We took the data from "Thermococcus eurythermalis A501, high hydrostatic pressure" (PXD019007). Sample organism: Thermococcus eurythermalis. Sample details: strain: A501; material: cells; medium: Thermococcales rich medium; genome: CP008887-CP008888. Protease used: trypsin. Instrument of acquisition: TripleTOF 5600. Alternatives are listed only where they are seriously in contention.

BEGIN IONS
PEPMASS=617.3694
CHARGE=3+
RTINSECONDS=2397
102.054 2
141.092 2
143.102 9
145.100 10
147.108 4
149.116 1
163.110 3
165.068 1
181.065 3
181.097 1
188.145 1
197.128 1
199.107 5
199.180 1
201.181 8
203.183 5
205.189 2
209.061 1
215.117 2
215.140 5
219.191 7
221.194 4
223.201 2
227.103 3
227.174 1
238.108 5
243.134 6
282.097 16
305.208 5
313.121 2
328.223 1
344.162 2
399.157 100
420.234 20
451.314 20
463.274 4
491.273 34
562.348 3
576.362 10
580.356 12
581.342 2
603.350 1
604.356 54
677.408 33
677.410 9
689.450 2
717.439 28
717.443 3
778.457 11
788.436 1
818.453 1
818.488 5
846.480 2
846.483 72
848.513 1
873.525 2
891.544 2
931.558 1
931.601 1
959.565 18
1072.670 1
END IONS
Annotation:
y(1) +K(+304.21): 451.314
y(2) +E: 580.356
y(3) +P: 677.410
y(4) +T: 778.457
y(5) +L: 891.544
b(1) +(+304.21)-D: 420.234
b(2) +A: 491.273
b(3) +I: 604.356
b(4) +L: 717.443
b(5) +E: 846.483
b(6) +I: 959.565
y(2)-H2O: 562.348
y(5)-H2O: 873.525
a(2): 463.274
a(3): 576.362
a(4): 689.450
a(5): 818.488
internal TP-H2O: 181.097
internal TP: 199.107
internal IL-CO: 199.180
internal PE: 227.103
internal IL: 227.174
internal LE: 243.134
internal ILT: 328.223
Imm-E: 102.054
Top hit: (+304.21)-DAILEILTPEK(+304.21)
Confidence: 0.99
Close rivals: none in contention
Share of listed intensity explained: 52%
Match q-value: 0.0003
Protein match: Signal recognition particle receptor FtsY (ftsY, A0A097QVC9)
Location: 106-116
Species: Thermococcus eurythermalis